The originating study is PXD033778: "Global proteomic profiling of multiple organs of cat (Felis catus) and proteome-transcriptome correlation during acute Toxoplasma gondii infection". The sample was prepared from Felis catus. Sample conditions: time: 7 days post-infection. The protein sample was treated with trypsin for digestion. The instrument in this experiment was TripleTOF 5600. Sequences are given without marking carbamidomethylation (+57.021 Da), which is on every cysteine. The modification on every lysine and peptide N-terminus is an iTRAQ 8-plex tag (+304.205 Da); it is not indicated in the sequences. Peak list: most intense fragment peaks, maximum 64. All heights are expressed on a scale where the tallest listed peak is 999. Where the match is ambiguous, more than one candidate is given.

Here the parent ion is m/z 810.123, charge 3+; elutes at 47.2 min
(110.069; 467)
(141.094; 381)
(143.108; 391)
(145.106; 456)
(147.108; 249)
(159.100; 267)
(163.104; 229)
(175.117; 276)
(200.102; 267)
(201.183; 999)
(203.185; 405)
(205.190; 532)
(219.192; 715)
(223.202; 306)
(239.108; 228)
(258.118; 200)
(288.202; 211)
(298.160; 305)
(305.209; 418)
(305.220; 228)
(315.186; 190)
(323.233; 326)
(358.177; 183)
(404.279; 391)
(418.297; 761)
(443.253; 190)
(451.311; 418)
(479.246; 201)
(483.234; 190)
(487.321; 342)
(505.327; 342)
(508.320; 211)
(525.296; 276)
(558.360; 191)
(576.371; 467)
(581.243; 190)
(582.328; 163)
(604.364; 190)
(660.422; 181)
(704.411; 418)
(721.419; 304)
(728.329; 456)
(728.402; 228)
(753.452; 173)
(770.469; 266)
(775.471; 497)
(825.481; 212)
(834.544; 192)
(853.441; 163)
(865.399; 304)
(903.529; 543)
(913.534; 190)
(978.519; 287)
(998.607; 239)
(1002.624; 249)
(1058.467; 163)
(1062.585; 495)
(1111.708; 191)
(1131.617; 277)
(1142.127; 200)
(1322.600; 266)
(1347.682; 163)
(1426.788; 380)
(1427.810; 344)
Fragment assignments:
mz,ion
175.117,y1 +R
770.469,y3 +KY
443.253,y4^2 +D
998.607,y5 +L
1426.788,y9
418.297,b1 +L
505.327,b2 +S
576.371,b3 +A
704.411,b4 +Q
775.471,b5 +A
903.529,b6 +Q
753.452,y3-NH3
487.321,b2-H2O
558.360,b3-H2O
Peptide: LSAQAQVAEDILDKYR
ID confidence: near certain
Molecular formula: C93[13C]14H178N28[15N]2O33
Monoisotopic mass: 2427.3583 Da
Explained intensity: 25%
Backbone bonds with an ion: 11 of 15
Protein's organism: Felis catus
Measured neutral mass: 2427.347 Da
Stretches of unproven order: A8-I11, K14-Y15